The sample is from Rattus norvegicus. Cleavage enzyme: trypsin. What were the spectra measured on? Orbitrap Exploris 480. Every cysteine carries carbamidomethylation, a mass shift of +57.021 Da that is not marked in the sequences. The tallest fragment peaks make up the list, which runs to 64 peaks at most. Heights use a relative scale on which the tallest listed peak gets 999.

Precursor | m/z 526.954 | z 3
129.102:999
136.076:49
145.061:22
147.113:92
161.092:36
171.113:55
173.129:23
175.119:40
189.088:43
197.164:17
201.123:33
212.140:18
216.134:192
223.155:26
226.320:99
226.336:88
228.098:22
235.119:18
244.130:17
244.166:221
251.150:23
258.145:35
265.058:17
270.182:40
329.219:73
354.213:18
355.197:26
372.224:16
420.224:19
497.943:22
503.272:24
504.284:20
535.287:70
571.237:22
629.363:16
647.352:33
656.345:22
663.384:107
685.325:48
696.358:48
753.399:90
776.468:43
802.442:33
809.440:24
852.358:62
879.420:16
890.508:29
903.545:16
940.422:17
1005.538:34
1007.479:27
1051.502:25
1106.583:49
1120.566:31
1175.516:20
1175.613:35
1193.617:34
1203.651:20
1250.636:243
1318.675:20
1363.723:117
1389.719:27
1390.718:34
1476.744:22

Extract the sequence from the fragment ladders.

The neutral mass calculated from the precursor m/z 526.954 and charge 3+ is 1577.840 Da.

y series, read from the C-terminus, starting from water plus a proton (19.018):
y1 147.113: +128.095 = K
y2 244.166: +97.053 = P
y3 372.224: +128.058 = Q
y4 535.287: +163.063 = Y
y5 663.384: +128.097 = K
y6 776.468: +113.084 = L/I
y7 890.508: +114.040 = N
y8 1005.538: +115.030 = D
y9 1106.583: +101.045 = T
y10 1193.617: +87.034 = S
y11 1250.636: +57.019 = G
y12 1363.723: +113.087 = L/I
From the end of the y ladder to the whole peptide (MH+): 215.12 = possibly K + S (order not shown)

The b-ion series, read from the N-terminus, with a start of 1.007 (one proton):
b2 216.134: +215.127 = possibly K + S (order not shown)
b3 329.219: +113.085 = L/I

Together the steps give <gap 215.127>LGSTDNLKYQPK, with each open stretch written as its mass. L stands for leucine or isoleucine, which have the same mass.

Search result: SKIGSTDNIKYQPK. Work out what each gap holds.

SK weighs 215.127, for the gap of 215.127.
Total: 1577.841 Da calculated, 1577.840 Da from the precursor.

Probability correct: 99%
Peak assignments: 129.102 -> y1-H2O; 136.076 -> immonium Y; 147.113 -> y1; 216.134 -> b2; 244.166 -> y2; 258.145 -> internal-IGS; 329.219 -> b3; 354.213 -> y3-H2O; 355.197 -> y3-NH3; 372.224 -> y3; 420.224 -> internal-KYQ; 497.943 -> y13^3; 503.272 -> y8^2; 535.287 -> y4; 663.384 -> y5; 776.468 -> y6; 890.508 -> y7; 1005.538 -> y8; 1106.583 -> y9; 1175.613 -> y10-H2O; 1193.617 -> y10; 1250.636 -> y11; 1318.675 -> b12-NH3; 1363.723 -> y12
Probably mixed in: TSADGNEKKIEMVR, 3+, precursor 526.60. Ions: 175.119 -> y1; 189.088 -> b2; 647.352 -> y5; 903.545 -> y7; 1203.651 -> y10; 1389.719 -> y12; 1476.744 -> y13